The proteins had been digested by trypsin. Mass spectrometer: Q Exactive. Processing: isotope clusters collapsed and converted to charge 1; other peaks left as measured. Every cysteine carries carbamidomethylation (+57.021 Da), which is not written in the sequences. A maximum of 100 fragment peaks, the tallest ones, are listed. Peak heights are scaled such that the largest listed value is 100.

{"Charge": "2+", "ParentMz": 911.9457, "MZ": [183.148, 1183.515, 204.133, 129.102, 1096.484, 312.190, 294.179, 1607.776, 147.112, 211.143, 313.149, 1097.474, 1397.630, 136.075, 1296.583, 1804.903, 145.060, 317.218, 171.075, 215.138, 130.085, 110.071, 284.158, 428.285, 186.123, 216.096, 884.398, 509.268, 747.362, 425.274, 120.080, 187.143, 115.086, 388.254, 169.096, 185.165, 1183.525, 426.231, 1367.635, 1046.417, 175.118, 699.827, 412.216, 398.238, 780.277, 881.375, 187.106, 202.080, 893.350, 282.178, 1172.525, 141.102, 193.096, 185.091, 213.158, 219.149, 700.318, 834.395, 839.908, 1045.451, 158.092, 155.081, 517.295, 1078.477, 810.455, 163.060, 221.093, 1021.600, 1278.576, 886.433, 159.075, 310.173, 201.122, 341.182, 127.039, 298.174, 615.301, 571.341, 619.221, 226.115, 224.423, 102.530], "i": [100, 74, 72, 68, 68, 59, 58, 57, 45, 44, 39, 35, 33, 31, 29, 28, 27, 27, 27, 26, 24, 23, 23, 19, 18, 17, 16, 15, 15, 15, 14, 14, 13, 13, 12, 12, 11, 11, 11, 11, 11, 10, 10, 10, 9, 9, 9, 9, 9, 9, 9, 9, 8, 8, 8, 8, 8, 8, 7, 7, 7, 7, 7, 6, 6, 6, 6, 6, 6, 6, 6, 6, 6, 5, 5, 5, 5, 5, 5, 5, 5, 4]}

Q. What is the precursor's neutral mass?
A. Take the m/z, subtract 1.00728, multiply what remains by 2, and you get 1821.877 Da.

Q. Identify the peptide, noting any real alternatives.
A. SGAPITLSPDHDDEALGK, probability 99%

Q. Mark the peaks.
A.
- 110.071: immonium H
- 129.102: y1-18
- 130.085: y1-17
- 145.060: b2
- 147.112: y1
- 186.123: y2-18
- 187.106: y2-17
- 204.133: y2
- 216.096: b3
- 282.178: internal-API
- 294.179: internal-PIT-18
- 298.174: internal-LSP
- 312.190: internal-PIT
- 313.149: b4
- 317.218: y3
- 388.254: y4
- 398.238: a5
- 425.274: internal-PITL
- 426.231: b5
- 509.268: b6-18
- 517.295: y5
- 615.301: y6-17
- 747.362: y7
- 839.908: y16(2+)
- 884.398: y8
- 1078.477: y10-18
- 1096.484: y10
- 1183.525: y11
- 1278.576: y12-18
- 1296.583: y12
- 1397.630: y13
- 1607.776: y15

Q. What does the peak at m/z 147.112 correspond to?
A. m/z 147.112 corresponds to y1, i.e. the last residue (K), charge 1+.

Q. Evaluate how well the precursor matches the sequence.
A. The mass error is +1.3 ppm, as the calculated m/z is 911.9445.